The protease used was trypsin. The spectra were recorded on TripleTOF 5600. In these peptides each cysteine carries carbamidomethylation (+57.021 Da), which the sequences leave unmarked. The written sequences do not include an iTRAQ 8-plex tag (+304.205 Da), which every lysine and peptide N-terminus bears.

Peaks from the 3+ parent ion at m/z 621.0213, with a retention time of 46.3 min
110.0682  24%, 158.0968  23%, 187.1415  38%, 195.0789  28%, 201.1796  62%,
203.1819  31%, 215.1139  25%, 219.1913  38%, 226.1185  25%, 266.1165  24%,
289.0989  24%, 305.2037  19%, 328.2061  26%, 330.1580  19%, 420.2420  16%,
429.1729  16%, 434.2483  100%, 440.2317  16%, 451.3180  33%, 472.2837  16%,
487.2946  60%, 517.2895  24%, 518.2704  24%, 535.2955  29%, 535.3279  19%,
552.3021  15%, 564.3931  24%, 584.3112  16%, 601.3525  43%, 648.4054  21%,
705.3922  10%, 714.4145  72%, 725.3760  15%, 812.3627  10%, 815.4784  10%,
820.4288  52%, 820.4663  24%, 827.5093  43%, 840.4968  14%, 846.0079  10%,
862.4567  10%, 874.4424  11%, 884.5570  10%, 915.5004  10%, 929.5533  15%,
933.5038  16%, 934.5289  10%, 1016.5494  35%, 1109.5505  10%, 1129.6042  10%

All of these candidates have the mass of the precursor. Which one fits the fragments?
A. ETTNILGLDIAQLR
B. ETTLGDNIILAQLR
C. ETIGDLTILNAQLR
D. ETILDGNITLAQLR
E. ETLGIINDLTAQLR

Chosen: C (ETIGDLTILNAQLR). For the b and y ions, the match counts are 4 for A, 4 for B, 8 for C, 5 for D and 4 for E.

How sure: firm, 99%
Annotation:
- 434.25: b1
- 487.29: y4
- 517.29: b2-18
- 535.30: b2
- 584.31: y5-17
- 601.35: y5
- 705.39: b4
- 714.41: y6
- 820.43: b5
- 827.51: y7
- 915.50: b6-18
- 933.50: b6
- 1016.55: b7-18